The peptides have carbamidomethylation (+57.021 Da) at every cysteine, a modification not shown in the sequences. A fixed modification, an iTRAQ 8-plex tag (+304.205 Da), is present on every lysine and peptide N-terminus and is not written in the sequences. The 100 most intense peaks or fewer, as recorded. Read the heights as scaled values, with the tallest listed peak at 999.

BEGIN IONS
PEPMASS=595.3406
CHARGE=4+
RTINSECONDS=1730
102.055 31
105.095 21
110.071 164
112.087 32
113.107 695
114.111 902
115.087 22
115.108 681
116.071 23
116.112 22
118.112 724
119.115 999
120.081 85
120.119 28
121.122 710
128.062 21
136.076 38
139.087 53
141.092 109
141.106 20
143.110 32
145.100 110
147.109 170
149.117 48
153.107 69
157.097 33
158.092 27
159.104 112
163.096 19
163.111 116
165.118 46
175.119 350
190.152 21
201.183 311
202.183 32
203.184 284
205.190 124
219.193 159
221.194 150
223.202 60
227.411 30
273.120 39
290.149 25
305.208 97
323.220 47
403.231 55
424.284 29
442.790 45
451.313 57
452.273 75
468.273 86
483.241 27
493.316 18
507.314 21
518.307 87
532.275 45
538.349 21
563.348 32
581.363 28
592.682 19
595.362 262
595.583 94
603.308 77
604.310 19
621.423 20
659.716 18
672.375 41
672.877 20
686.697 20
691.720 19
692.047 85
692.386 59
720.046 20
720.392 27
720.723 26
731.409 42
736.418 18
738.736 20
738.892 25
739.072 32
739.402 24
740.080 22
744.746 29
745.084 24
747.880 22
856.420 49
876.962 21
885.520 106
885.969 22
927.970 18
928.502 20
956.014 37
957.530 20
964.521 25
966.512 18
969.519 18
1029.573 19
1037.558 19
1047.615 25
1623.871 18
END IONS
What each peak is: E immonium at 102.055; R-17 immonium at 112.087; reporter at 113.107; reporter at 114.111; reporter at 115.108; reporter at 116.112; reporter at 118.112; reporter at 119.115; reporter at 120.119; reporter at 121.122; y1-17 at 158.092; y1 at 175.119; y2-17 at 273.120; y2 at 290.149; y3 at 403.231; a1 at 424.284; b2(2+) at 442.790; b1 at 452.273; b3(2+) at 507.314; y6(2+) at 518.307; y4 at 532.275; b7(3+) at 592.682; y5 at 603.308; y5 M+1 at 604.310; b6(2+) at 672.375; b6(2+) M+1 at 672.877; y10-18(2+) at 738.892; y10(2+) at 747.880
Suggested sequence: FKETNDKAELDR (confidence 99%)
PTMs: only the fixed ones; Formula: C83[13C]21H172N27[15N]3O32; Error: -1.5 ppm; Explained intensity: 58%; From protein: IK cytokine (IK, A0A8C2QXK7); Taxon: Capra hircus; Neutral mass: 2377.333 Da

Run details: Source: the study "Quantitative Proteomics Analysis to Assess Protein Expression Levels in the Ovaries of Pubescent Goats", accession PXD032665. Origin (species): Capra hircus. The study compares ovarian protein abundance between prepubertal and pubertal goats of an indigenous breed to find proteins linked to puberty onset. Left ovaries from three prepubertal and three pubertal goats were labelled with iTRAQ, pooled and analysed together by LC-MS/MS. Sample conditions: strain: Anhui white goat; material: ovary; itraq mix: prepubertal and pubertal ovaries. Digestion of the proteins employed trypsin. Data acquired on Q Exactive HF.